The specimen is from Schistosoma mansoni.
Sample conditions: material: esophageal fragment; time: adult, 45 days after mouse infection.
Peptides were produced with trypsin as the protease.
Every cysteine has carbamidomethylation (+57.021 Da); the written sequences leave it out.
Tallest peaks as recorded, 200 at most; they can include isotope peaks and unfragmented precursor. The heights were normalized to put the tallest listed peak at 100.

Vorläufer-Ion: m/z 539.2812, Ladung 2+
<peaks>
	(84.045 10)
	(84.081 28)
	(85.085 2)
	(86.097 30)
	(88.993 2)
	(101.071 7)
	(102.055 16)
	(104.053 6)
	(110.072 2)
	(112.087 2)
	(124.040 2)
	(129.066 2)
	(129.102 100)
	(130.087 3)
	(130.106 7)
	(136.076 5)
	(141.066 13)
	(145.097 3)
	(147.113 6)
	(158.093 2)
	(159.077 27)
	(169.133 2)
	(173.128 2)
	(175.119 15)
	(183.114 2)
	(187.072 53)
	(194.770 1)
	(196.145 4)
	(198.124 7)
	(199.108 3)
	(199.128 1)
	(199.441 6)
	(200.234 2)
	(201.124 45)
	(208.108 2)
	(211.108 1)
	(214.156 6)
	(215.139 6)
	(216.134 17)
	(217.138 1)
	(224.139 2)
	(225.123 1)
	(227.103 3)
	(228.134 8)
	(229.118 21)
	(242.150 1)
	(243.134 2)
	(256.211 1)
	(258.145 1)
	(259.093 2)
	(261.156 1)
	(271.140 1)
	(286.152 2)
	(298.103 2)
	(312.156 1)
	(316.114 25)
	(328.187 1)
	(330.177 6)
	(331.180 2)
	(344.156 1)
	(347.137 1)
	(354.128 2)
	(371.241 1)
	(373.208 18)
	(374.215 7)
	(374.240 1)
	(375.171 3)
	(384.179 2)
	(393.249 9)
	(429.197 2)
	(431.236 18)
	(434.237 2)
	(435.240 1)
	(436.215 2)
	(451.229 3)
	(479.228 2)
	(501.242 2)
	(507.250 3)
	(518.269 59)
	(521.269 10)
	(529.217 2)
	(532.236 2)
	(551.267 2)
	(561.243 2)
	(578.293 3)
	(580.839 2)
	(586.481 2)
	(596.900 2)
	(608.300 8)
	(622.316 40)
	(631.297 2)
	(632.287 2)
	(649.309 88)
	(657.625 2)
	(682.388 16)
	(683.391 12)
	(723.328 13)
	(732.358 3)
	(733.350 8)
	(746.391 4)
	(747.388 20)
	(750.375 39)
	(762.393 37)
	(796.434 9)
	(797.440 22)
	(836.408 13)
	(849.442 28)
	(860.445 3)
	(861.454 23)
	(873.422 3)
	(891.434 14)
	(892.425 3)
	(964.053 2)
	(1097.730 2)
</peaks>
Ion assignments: y1 = 175.119; y4 = 434.237; y5 = 521.269; y6 = 622.316; y7 = 750.375; y8 = 849.442; b2 = 229.118; b3 = 328.187; y1-NH3 = 158.093; y3-NH3 = 330.177; y7-H2O = 732.358; y7-NH3 = 733.350; b2-H2O = 211.108; a2 = 201.124; Q-NH3 immonium = 84.045; L/I immonium = 86.097; Q immonium = 101.071; R-NH3 immonium = 112.087; y3-NH3 iso1 = 331.180
Possible identities:
1. DIVQTSSATR	99%
PTMs: none
Formula: C43H76N14O18
Error: +1.5 ppm
Bonds covered: 6 of 9
Measured neutral mass: 1076.548 Da
Probable second peptide in the scan: GEEIMSGAQR (2+), giving b2 = 187.072; b3 = 316.114; y3 = 374.215; b4 = 429.197; y4 = 431.236; y5 = 518.269; y6 = 649.309; y7 = 762.393; y8 = 891.434